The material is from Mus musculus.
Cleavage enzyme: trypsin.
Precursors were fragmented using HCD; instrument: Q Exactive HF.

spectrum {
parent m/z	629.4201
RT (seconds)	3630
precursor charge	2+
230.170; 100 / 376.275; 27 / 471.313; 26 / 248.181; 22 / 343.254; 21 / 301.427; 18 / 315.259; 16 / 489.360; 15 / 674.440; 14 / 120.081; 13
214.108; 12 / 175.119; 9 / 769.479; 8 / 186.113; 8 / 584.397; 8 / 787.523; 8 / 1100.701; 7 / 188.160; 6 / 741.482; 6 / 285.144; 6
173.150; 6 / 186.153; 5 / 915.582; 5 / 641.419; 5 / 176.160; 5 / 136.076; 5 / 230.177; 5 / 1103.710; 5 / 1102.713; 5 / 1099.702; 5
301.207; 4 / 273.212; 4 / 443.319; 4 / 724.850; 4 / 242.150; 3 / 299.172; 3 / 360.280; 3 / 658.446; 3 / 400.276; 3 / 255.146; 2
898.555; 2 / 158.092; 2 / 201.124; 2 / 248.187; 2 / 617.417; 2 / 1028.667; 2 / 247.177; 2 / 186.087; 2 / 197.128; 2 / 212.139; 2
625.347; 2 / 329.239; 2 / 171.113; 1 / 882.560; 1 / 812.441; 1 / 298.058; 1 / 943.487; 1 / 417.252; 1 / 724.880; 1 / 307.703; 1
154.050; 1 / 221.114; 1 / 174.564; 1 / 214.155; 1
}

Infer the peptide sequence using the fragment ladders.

The precursor is at m/z 629.4201, its charge is 2+, and its neutral mass is 1256.826 Da.

y series, C-terminal residue first, counted from water plus a proton (19.018):
y1 376.275: +357.257 = K(+229.16)
y2 489.360: +113.085 = L/I
y3 617.417: +128.057 = Q
y4 674.440: +57.023 = G
y5 787.523: +113.083 = L/I
y6 915.582: +128.059 = Q
Subtracting the last y ion from MH+: 342.25 = L/I with the terminal +229.16

b series, read from the N-terminus, starting from a proton (1.007):
b1 343.254: +342.247 = L/I with the terminal +229.16
b2 471.313: +128.059 = Q
b3 584.397: +113.084 = L/I
b4 641.419: +57.022 = G
b5 769.479: +128.060 = Q
b6 882.560: +113.081 = L/I
Beyond the last b ion, up to the whole peptide (MH+, less water): 357.26 = K(+229.16)

Spectrum assigned to [+229.1629]-LQLGQLK[+229.1629] (calc. 1256.822 Da). The mass differences alone cannot distinguish L from I.

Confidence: 0.99
Explained peaks: whole tag = 230.170, int(QLG) = 299.172, a1 = 315.259, b1 = 343.254, y1 = 376.275, a2 = 443.319, b2 = 471.313, y2 = 489.360, b3 = 584.397, y3 = 617.417, b4 = 641.419, y4 = 674.440, a5 = 741.482, b5 = 769.479, y5 = 787.523, b6 = 882.560, y6-NH3 = 898.555, y6 = 915.582